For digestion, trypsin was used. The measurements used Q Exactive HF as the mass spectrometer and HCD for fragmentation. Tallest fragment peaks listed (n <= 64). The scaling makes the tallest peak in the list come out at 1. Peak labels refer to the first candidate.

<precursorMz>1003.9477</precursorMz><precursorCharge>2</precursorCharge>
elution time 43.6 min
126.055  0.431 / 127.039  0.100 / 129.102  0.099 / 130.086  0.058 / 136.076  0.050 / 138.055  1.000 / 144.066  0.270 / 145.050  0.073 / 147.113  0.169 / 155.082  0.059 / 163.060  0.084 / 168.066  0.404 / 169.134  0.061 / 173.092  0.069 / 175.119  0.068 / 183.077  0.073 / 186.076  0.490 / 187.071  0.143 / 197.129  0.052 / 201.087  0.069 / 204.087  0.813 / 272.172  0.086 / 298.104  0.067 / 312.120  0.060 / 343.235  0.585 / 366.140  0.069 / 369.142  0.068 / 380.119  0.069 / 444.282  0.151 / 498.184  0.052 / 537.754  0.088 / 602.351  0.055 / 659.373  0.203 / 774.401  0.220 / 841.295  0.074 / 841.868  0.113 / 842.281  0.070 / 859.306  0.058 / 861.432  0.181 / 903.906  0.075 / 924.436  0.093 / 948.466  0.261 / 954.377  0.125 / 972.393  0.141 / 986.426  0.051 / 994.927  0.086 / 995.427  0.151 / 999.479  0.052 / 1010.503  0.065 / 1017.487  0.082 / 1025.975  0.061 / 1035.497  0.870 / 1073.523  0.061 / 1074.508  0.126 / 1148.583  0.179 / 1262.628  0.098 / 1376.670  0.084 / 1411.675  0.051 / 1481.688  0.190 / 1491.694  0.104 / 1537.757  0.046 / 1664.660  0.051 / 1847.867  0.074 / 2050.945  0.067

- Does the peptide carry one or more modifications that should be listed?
  Yes; deamidation on N13.

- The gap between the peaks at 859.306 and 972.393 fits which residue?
  The interval measures 113.087 and matches leucine or isoleucine (L/I), residue mass 113.084.

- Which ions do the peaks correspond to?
  147.113 = y1+ +K, 343.235 = y3+ +PV, 444.282 = y4+ +T, 602.351 = y6+ +SA, 659.373 = y7+ +G, 774.401 = y8+ +N(+0.98), 861.432 = y9+ +S, 948.466 = y10+ +S, 1035.497 = y11+ +S, 1148.583 = y12+ +I, 1262.628 = y13+ +N, 1376.670 = y14+ +N, 1491.694 = y15+ +D, 903.906 = y18++ +EGE, 201.087 = b2+ +EA, 859.306 = b8+, 972.393 = b9+ +I, 1664.660 = b17+, 129.102 = y1-H2O+, 130.086 = y1-NH3+, 1017.487 = y11-H2O+, 183.077 = b2-H2O+, 312.120 = b3-H2O+, 369.142 = b4-H2O+, 498.184 = b5-H2O+, 841.295 = b8-H2O+, 842.281 = b8-NH3+, 954.377 = b9-H2O+, 173.092 = a2+, 995.427 = p-NH3++, 169.134 = internal PV-CO, 187.071 = internal EG, 197.129 = internal PV

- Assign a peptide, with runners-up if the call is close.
  - EAEGEDNNISSSN(+0.98)GSATPVK (confidence 0.99)

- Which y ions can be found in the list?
  y1, y3, y4, y6, y7, y8, y9, y10, y11, y12, y13, y14, y15 and y18.

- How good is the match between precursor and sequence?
  +4.8 ppm, based on a calculated m/z of 1003.9429.

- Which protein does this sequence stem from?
  protein-serine/threonine phosphatase (101741975, A0A8R2ANU5), residues 316 to 335.

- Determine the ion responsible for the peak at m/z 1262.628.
  The identity of the m/z 1262.628 peak is y13+: the last 13 residues (NISSSNGSATPVK), charge 1+.